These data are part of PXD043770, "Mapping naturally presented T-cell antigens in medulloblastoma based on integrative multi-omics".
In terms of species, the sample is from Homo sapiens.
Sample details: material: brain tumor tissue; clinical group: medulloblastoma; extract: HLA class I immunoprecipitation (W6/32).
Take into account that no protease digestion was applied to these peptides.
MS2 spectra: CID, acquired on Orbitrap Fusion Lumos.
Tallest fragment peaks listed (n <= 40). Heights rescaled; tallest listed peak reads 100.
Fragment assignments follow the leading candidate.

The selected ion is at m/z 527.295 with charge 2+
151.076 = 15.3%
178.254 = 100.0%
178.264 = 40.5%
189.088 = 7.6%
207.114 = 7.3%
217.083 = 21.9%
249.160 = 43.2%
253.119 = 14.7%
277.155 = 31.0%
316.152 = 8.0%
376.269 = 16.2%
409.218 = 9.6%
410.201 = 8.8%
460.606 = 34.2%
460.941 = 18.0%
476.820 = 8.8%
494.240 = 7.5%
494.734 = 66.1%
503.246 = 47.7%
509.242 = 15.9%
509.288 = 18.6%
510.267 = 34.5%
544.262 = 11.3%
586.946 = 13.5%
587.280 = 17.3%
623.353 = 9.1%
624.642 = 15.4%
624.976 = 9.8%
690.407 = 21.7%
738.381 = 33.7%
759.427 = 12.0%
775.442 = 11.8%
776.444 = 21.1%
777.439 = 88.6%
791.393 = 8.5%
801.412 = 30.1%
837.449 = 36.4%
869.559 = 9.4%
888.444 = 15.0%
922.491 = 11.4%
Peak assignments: y6 690.407 | y7 +S 777.439 | b2 +YL 277.155 | b8 922.491 | y7-H2O 759.427 | a2 249.160
Best match: YLSSLKETL
Est. probability: 70%
Also possible: IYSSKTLEL 15%
The evidence is split between these peptides.
Another precursor seems to contribute: SEVDLTRSF [z=2] - b2 217.083 | y2 253.119 | b3 316.152 | y3 409.218 | y4 510.267 | b5 544.262 | y5 623.353 | y6 738.381 | b7 801.412 | y7 837.449 | b8 888.444